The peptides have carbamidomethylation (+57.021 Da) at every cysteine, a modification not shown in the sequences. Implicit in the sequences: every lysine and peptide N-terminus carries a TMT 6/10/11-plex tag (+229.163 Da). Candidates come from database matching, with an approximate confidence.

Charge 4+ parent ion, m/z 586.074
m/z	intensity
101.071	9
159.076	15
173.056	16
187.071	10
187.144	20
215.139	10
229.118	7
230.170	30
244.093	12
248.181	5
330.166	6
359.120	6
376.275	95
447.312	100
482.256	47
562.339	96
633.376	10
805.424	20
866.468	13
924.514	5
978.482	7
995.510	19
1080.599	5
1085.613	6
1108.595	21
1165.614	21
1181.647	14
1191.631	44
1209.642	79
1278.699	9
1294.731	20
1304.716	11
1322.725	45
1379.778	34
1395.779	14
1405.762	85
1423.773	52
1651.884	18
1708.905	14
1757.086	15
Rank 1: HDLRDELTITIDGADAK
Estimated probability: 99%
Mods: only the fixed ones
Calculated monoisotopic mass: 2340.2691 Da
Explained intensity: 90%
Backbone bonds with an ion: 13 of 16
Neutral mass: 2340.267 Da
Stretches of unproven order: H1-D2, L3-D5
Peaks accounted for:
  376.275 y_1
  447.312 y_2
  562.339 y_3
  633.376 y_4
  805.424 y_6
  482.256 b_2
  866.468 b_5
  995.510 b_6
  1108.595 b_7
  1209.642 b_8
  1322.725 b_9
  1423.773 b_10
  1651.884 b_12
  1708.905 b_13
  978.482 b_6-NH3
  1191.631 b_8-H2O
  1304.716 b_9-H2O
  1405.762 b_10-H2O
  1080.599 a_7
  1181.647 a_8
  1294.731 a_9
  1395.779 a_10
  159.076 int AD-CO
  173.056 int DG
  187.071 int AD
  187.144 int LT-CO
  215.139 int LT
  229.118 int DL
  244.093 int DGA
  330.166 int TID
  359.120 int DGAD
  230.170 intact tag

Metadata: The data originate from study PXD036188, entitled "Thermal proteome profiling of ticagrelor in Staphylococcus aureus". Sample origin: Staphylococcus aureus. Peptides were produced with trypsin as the protease. MS used: Q Exactive.